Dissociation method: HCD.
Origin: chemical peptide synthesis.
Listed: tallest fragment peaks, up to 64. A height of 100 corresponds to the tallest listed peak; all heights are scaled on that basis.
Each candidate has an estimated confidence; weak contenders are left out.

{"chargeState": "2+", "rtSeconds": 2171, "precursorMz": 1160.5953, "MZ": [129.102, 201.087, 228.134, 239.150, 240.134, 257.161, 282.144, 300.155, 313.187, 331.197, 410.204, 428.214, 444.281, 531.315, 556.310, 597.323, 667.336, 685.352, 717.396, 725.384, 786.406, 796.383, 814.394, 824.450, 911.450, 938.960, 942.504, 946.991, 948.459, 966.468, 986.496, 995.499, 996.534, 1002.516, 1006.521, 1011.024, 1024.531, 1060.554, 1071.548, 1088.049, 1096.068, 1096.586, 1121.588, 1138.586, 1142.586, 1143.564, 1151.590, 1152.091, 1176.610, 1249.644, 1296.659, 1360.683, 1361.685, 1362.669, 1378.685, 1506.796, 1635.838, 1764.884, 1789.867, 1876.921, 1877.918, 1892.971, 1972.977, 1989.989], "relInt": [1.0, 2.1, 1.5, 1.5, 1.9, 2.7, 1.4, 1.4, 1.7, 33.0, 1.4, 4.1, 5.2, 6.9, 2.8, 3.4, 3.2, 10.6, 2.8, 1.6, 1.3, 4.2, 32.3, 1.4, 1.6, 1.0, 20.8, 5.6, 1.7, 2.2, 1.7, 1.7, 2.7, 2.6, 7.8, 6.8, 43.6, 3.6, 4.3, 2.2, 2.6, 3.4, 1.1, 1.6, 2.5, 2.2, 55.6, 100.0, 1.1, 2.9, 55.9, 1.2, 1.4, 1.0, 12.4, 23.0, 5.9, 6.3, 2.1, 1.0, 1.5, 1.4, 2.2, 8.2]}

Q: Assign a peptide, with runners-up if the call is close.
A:
1. EAVQKEEPIPQEPQWSLPSK | 99%

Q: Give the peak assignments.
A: {"precursor-17^2+": 1152.091, "y11": 1296.659, "precursor-18^2+": 1151.590, "b9": 1024.531, "y3": 331.197, "b7": 814.394, "y13": 1506.796, "y8": 942.504, "b12": 1378.685, "b6": 685.352, "b17": 1989.989, "b9-18": 1006.521, "y5": 531.315, "y17^2+": 1011.024, "y15": 1764.884, "y14": 1635.838, "y16^2+": 946.991, "y4": 444.281, "y9": 1071.548, "b7-18": 796.383, "b4": 428.214, "y18^2+": 1060.554, "b6-18": 667.336, "b11": 1249.644, "b5": 556.310, "y6": 717.396, "a9": 996.534, "internal QK": 257.161, "y17-17^2+": 1002.516, "y19^2+": 1096.068, "b17-17": 1972.977, "b2": 201.087, "b15": 1789.867, "b17-18^2+": 986.496, "b17^2+": 995.499, "y3-18": 313.187, "b8": 911.450, "b16 13C": 1877.918, "internal VQ": 228.134, "b12-18 13C": 1361.685, "b4-18": 410.204, "y16": 1892.971, "b3-18": 282.144, "b3": 300.155, "b12-18": 1360.683, "b10": 1121.588, "b16^2+": 938.960, "b16": 1876.921, "y1-18": 129.102}

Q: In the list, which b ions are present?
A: b2, b3, b4, b5, b6, b7, b8, b9, b10, b11, b12, b15, b16 and b17.

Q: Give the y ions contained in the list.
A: y3, y4, y5, y6, y8, y9, y11, y13, y14, y15, y16, y17, y18 and y19.